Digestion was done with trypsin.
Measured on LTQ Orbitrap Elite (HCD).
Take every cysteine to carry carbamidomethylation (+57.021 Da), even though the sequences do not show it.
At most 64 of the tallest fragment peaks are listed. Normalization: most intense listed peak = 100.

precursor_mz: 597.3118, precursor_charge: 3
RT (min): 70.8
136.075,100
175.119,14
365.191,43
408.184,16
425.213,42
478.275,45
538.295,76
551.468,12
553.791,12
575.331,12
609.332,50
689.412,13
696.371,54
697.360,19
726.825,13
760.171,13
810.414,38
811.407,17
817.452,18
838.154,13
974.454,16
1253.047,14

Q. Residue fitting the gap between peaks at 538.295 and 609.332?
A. It works out to 71.037, which fits alanine (A) (residue mass 71.037).

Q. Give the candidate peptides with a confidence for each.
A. LNHLPLEYNSALYSR - 99%

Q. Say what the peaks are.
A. imm(Y) 136.08, y1 175.12, b3 365.19, y3-NH3 408.18, y3 425.21, b4 478.28, y4 538.30, b5 575.33, y5 609.33, y6 696.37, y7 810.41, b7 817.45

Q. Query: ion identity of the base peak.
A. At m/z 136.075: imm(Y), corresponding to the immonium ion of tyrosine.

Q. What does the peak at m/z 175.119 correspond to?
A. You are looking at y1 at m/z 175.119, which corresponds to the last residue (R), charge 1+.

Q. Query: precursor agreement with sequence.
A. The calculated m/z equals 597.3126; accordingly, the error equals -1.3 ppm.

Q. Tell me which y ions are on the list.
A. y1, y3, y4, y5, y6 and y7.